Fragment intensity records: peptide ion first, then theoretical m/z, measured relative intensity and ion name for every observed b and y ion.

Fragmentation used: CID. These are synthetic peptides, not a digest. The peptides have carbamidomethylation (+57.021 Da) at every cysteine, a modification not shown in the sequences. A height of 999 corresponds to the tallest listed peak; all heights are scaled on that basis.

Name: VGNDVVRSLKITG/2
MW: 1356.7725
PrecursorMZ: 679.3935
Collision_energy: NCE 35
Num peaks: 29
271.140 8 b3+
290.171 20 y3+
386.167 58 b4+
414.222 6 b8++
418.266 56 y4+
437.279 3 y8++
485.235 78 b5+
486.814 24 y9++
531.350 11 y5+
534.812 233 b10++
544.327 10 y10++
584.304 112 b6+
591.354 999 b11++
601.349 54 y11++
618.382 43 y6+
629.859 83 y12++
641.878 331 b12++
740.405 58 b7+
774.483 103 y7+
827.437 33 b8+
873.552 89 y8+
940.521 416 b9+
972.620 63 y9+
1068.616 250 b10+
1087.647 59 y10+
1181.700 21 b11+
1201.690 35 y11+
1258.711 6 y12+
1282.748 1 b12+

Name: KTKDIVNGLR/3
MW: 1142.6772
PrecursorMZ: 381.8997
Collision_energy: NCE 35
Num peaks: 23
173.116 4 y3++
175.119 51 y1+
230.137 101 y4++
230.150 101 b2+
237.140 24 b4++
279.672 133 y5++
288.203 71 y2+
336.214 49 y6++
343.216 196 b6++
345.224 442 y3+
358.245 43 b3+
393.727 77 y7++
400.237 29 b7++
428.748 9 b8++
459.267 999 y4+
473.272 72 b4+
485.290 52 b9++
508.298 636 y9++
558.336 131 y5+
586.356 69 b5+
671.420 28 y6+
685.424 35 b6+
786.447 49 y7+

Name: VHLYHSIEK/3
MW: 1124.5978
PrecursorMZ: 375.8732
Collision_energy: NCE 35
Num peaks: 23
119.071 4 b2++
147.113 108 y1+
195.123 5 y3++
237.135 641 b2+
257.145 1 b4++
276.155 59 y2+
307.169 116 y5++
325.674 341 b5++
350.219 111 b3+
369.190 81 b6++
388.701 191 y6++
389.239 191 y3+
425.732 55 b7++
445.243 999 y7++
476.271 507 y4+
490.253 442 b8++
513.772 595 y8++
613.330 114 y5+
650.341 16 b5+
737.373 15 b6+
776.394 42 y6+
850.457 8 b7+
889.478 6 y7+

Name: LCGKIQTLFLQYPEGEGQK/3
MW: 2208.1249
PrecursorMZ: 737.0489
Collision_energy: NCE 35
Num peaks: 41
230.123 25 b4++
231.121 24 y4++
274.122 47 b2+
275.171 19 y2+
324.153 32 y6++
331.143 19 b3+
332.193 89 y3+
372.680 292 y7++
401.218 46 b7++
454.211 303 y8++
457.760 154 b8++
459.238 103 b4+
461.235 55 y4+
518.241 340 y9++
518.257 340 y5+
531.294 174 b9++
572.323 140 b5+
587.836 329 b10++
647.299 154 y6+
648.317 231 y11++
651.866 769 b11++
700.381 227 b6+
704.859 417 y12++
744.352 999 y7+
755.383 91 y13++
801.429 94 b7+
819.412 96 y14++
846.445 97 b14++
874.956 46 b15++
907.416 833 y8+
914.513 250 b8+
940.002 111 y16++
1032.017 111 b18++
1035.474 378 y9+
1048.528 90 y18++
1061.581 209 b9+
1148.558 137 y10+
1174.665 114 b10+
1295.627 84 y11+
1302.724 58 b11+
1465.787 34 b12+

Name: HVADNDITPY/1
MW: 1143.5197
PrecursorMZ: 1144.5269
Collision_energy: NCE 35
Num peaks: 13
380.182 19 y3+
423.199 47 b4+
493.266 1 y4+
537.242 35 b5+
608.293 3 y5+
652.269 162 b6+
722.336 11 y6+
765.353 367 b7+
837.362 4 y7+
866.400 999 b8+
908.400 16 y8+
963.453 61 b9+
1007.468 6 y9+

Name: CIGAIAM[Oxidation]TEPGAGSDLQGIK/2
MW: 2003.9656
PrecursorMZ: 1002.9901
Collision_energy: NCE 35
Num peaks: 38
317.218 32 y3+
331.143 25 b3+
402.181 45 b4+
445.277 20 y4+
473.254 12 y10++
515.265 55 b5+
558.361 53 y5+
586.301 24 y12++
586.302 24 b6+
673.388 35 y6+
710.343 4 y14++
733.337 44 b7+
760.420 39 y7+
802.403 25 y16++
817.441 172 y8+
834.385 40 b8+
866.433 56 y18++
888.479 79 y9+
945.500 268 y10+
963.427 346 b9+
1042.553 999 y11+
1060.480 17 b10+
1117.502 19 b11+
1171.595 151 y12+
1188.539 105 b12+
1245.560 24 b13+
1272.643 155 y13+
1332.592 16 b14+
1419.678 127 y14+
1447.619 35 b15+
1490.716 274 y15+
1560.703 25 b16+
1603.800 62 y16+
1674.837 4 y17+
1688.762 53 b17+
1731.858 19 y18+
1745.783 16 b18+
1858.867 34 b19+

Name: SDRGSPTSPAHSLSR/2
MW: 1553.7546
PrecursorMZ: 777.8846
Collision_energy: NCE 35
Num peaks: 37
262.151 15 y2+
359.167 24 b3+
375.235 8 y3+
384.212 16 y7++
416.189 10 b4+
427.728 26 y8++
443.207 9 b9++
462.267 46 y4+
478.251 13 y9++
503.221 33 b5+
526.778 72 y10++
547.255 56 b11++
570.294 8 y11++
590.771 59 b12++
598.805 19 y12++
599.326 54 y5+
600.274 28 b6+
647.313 39 b13++
670.363 50 y6+
676.855 999 y13++
690.829 36 b14++
701.321 38 b7+
734.369 65 y14++
767.416 114 y7+
788.353 34 b8+
854.448 31 y8+
885.406 15 b9+
955.496 25 y9+
956.443 99 b10+
1052.548 138 y10+
1093.502 34 b11+
1139.580 34 y11+
1180.534 13 b12+
1196.602 182 y12+
1293.618 12 b13+
1352.703 11 y13+
1380.650 33 b14+

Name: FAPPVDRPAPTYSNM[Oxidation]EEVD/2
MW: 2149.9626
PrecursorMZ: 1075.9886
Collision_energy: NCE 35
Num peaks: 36
316.166 2 b3+
362.156 2 y3+
491.198 4 y4+
512.287 9 b5+
627.314 50 b6+
638.234 7 y5+
700.354 2 b13++
752.277 18 y6+
757.375 1 b14++
783.415 112 b7+
830.893 52 b15++
839.309 53 y7+
880.468 3 b8+
895.414 48 b16++
951.505 316 b9+
959.936 329 b17++
1002.372 98 y8+
1002.454 98 y18++
1009.470 999 b18++
1048.557 17 b10+
1103.420 1 y9+
1149.605 50 b11+
1200.473 214 y10+
1271.510 4 y11+
1312.668 153 b12+
1368.562 115 y12+
1399.700 57 b13+
1513.743 20 b14+
1524.663 175 y13+
1639.690 40 y14+
1660.779 9 b15+
1738.759 9 y15+
1789.821 21 b16+
1835.812 41 y16+
1918.864 3 b17+
1932.864 5 y17+

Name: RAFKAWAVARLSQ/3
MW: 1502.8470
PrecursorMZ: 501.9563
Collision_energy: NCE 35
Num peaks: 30
147.076 30 y1+
188.111 10 b3++
228.146 21 b2+
234.108 36 y2+
252.150 2 y4++
252.158 2 b4++
287.669 32 y5++
287.677 32 b5++
337.203 189 y6++
347.193 38 y3+
375.214 109 b3+
380.716 347 b6++
416.235 350 b7++
465.761 379 y8++
465.769 379 b8++
574.331 999 y5+
574.346 999 b5+
579.338 115 b10++
635.880 171 b11++
673.399 837 y6+
674.380 310 y12++
679.396 462 b12++
744.436 637 y7+
760.425 57 b6+
831.462 31 b7+
930.516 59 y8+
930.531 59 b8+
1001.553 16 y9+
1001.568 16 b9+
1157.669 1 b10+

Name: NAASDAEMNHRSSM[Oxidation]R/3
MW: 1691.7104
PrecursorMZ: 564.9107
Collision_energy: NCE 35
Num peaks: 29
175.119 1 y1+
186.087 59 b2+
205.097 1 y3++
257.124 42 b3+
322.154 1 y2+
326.663 6 y5++
344.156 10 b4+
395.193 7 y6++
409.186 1 y3+
452.214 19 y7++
459.183 8 b5+
496.218 2 y4+
517.735 38 y8++
521.206 20 b10++
530.221 47 b6+
582.256 47 y9++
599.257 5 b11++
617.774 65 y10++
652.320 1 y5+
659.263 4 b7+
675.288 144 y11++
718.804 441 y12++
754.322 999 y13++
759.807 7 b14++
789.841 36 y14++
790.304 36 b8+
903.421 1 y7+
904.346 1 b9+
1041.405 1 b10+